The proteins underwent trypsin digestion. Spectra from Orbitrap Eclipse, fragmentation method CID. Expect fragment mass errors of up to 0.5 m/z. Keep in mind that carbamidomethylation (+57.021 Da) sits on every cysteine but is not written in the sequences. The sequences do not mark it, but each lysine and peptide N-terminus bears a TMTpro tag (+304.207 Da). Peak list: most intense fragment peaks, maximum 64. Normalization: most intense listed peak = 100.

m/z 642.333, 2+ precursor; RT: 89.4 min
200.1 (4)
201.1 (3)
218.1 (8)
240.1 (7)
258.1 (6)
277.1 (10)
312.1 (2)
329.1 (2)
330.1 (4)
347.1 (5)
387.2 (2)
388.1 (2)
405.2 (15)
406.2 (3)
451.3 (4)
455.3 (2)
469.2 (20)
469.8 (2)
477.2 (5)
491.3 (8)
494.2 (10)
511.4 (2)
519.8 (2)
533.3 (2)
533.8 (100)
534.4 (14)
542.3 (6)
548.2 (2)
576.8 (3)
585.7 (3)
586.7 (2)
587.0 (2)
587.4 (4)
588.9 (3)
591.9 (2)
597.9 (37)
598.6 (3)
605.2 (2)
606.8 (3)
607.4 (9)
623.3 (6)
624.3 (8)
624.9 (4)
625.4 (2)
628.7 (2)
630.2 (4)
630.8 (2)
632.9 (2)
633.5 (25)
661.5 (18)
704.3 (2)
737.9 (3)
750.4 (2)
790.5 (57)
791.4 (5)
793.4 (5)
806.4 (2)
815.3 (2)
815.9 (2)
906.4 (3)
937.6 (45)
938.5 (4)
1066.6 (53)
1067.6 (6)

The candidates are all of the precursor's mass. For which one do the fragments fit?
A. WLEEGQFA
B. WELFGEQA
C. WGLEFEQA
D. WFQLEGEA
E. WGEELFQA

Option C. Count of matched b and y ions: 2 for A, 6 for B, 11 for C, 3 for D and 7 for E.

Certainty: 99%
Fragment matches:
mz,ion
218.1,y2
347.1,y3
494.2,y4
623.3,y5
793.4,y7
491.3,b1
661.5,b3
790.5,b4
937.6,b5
1066.6,b6
200.1,y2-H2O
329.1,y3-H2O
330.1,y3-NH3
477.2,y4-NH3
791.4,b4 M+1
938.5,b5 M+1
1067.6,b6 M+1